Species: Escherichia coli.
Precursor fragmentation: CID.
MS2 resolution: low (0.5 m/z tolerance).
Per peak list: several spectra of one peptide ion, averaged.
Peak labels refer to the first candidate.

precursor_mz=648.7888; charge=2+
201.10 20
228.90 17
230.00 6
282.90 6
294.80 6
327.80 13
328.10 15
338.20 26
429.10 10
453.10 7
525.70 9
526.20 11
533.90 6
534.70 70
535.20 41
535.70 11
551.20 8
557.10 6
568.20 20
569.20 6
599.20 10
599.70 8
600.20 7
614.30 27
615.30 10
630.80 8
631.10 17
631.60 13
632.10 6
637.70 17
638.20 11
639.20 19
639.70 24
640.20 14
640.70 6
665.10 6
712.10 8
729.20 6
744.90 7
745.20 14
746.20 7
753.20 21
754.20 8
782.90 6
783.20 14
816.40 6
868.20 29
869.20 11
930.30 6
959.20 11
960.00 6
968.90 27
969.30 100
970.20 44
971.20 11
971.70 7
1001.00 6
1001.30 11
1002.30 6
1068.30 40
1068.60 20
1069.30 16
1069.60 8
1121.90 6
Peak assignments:
338.20  y2
453.10  y3
568.20  y4
639.20  y5
753.20  y6
868.20  y7
969.30  y8
1068.30  y9
534.70  y9 2+
228.90  b2
328.10  b3
429.10  b4
729.20  b7
959.20  b9
551.20  y4-NH3
526.20  b5-H2O
712.10  b7-NH3
201.10  a2
639.70  prec-H2O 2+
569.20  y4 M+1
754.20  y6 M+1
869.20  y7 M+1
970.20  y8 M+1
Match: DIVTDNADDYR
Confidence: 0.99
Modified residues: none
Formula: C53H81N15O23
Monoisotopic mass: 1295.5630 Da
Share of listed intensity explained: 54%
Backbone bonds with an ion: 8 of 10
Protein match: Methyl-accepting chemotaxis protein II (tar, P07017)
Position in protein: 178-188
Organism: Escherichia coli
Order taken from the database: D1-I2, Y10-R11